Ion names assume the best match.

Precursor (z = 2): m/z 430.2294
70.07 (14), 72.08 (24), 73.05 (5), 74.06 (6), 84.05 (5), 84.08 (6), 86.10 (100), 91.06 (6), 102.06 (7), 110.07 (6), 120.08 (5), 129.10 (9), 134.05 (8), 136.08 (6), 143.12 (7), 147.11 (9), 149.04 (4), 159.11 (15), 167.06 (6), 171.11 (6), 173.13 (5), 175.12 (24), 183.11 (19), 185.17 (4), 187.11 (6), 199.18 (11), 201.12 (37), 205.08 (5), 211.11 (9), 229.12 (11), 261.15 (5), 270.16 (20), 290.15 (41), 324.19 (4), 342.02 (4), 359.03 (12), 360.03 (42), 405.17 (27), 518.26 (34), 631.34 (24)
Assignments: {"y1 +R": 175.12, "y2 +D": 290.15, "y3 +D": 405.17, "y4 +L": 518.26, "y5 +I": 631.34, "b2 +EV": 229.12, "b2-H2O": 211.11, "b3-H2O": 324.19, "a1": 102.06, "a2": 201.12, "immonium V": 72.08, "immonium E-H2O": 84.05, "immonium L/I": 86.10}
Top hit: EVILDDR - fairly high
Modified residues: none | Elemental formula: C36H62N10O14 | Mass error: -0.5 ppm | Matched intensity: 58% | From protein: Nitrite reductase [NAD(P)H] (SMACR_03842, A0A8S9A529) | Position in protein: 641-647 | Organism: Sordaria macrospora | Neutral mass: 858.444 Da | Order not fixed by the main ion series: E1-V2

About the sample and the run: Species sampled: Sordaria macrospora. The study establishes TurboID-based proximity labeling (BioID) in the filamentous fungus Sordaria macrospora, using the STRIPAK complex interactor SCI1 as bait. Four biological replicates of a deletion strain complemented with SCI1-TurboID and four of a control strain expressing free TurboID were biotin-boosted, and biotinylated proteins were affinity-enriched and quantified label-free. The sample: material: mycelium; medium: Sordaria Westergaard's medium with 50 nM biotin and 40 mg/L arginine; time: 4 days growth; treatment: biotin boost 10 µM, 30 min; extract: biotin affinity purification (Strep-Tactin). Digestion enzyme: trypsin. For these measurements the instrument was Q Exactive HF. The software merged each recognised isotope cluster into one peak at charge 1.